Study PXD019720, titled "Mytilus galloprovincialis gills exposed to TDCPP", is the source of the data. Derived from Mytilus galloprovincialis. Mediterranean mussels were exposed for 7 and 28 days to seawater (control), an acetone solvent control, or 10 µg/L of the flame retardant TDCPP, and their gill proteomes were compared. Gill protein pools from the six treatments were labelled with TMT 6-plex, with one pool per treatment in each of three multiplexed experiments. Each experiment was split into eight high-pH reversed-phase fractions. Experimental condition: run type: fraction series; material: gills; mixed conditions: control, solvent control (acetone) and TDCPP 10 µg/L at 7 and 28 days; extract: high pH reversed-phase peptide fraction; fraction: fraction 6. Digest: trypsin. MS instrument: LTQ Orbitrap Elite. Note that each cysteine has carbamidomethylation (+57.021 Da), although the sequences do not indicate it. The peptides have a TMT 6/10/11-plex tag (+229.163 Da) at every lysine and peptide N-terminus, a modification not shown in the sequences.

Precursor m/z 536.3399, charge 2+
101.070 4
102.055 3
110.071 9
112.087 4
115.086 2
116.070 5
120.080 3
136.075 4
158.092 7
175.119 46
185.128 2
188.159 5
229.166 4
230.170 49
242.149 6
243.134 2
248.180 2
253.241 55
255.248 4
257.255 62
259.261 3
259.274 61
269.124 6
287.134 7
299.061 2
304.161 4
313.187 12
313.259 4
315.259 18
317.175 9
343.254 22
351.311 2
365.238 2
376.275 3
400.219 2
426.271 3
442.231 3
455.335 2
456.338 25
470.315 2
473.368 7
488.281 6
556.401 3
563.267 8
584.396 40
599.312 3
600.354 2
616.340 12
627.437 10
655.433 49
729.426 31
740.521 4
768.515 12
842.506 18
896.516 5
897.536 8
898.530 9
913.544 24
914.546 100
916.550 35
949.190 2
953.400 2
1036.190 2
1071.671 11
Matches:
- LLQALER (0.98)
Mods: only the fixed ones
Formula: C45[13C]4H87N12[15N]O13
Calculated monoisotopic mass: 1070.6651 Da
Explained intensity: 44%
Cleavages seen: 6 of 6
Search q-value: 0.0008
Neutral mass: 1070.665 Da
Residues whose order the peaks leave open: none
Ion assignments:
101.070 4 Imm-Q
102.055 3 Imm-E
110.071 9 unassigned
112.087 4 Imm-R-NH3
115.086 2 unassigned
116.070 5 unassigned
120.080 3 unassigned
136.075 4 unassigned
158.092 7 y1-NH3
175.119 46 y1
185.128 2 unassigned
188.159 5 unassigned
229.166 4 unassigned
230.170 49 intact tag
242.149 6 unassigned
243.134 2 unassigned
248.180 2 unassigned
253.241 55 unassigned
255.248 4 unassigned
257.255 62 unassigned
259.261 3 unassigned
259.274 61 unassigned
269.124 6 unassigned
287.134 7 y2-NH3
299.061 2 unassigned
304.161 4 y2
313.187 12 internal LQA
313.259 4 unassigned
315.259 18 a1
317.175 9 unassigned
343.254 22 b1
351.311 2 unassigned
365.238 2 unassigned
376.275 3 unassigned
400.219 2 y3-NH3
426.271 3 internal LQAL
442.231 3 internal QALE
455.335 2 unassigned
456.338 25 b2
470.315 2 unassigned
473.368 7 unassigned
488.281 6 y4
556.401 3 a3
563.267 8 unassigned
584.396 40 b3
599.312 3 y5-NH3
600.354 2 unassigned
616.340 12 y5
627.437 10 a4
655.433 49 b4
729.426 31 y6
740.521 4 a5
768.515 12 b5
842.506 18 unassigned
896.516 5 unassigned
897.536 8 unassigned
898.530 9 unassigned
913.544 24 unassigned
914.546 100 unassigned
916.550 35 unassigned
949.190 2 unassigned
953.400 2 unassigned
1036.190 2 unassigned
1071.671 11 parent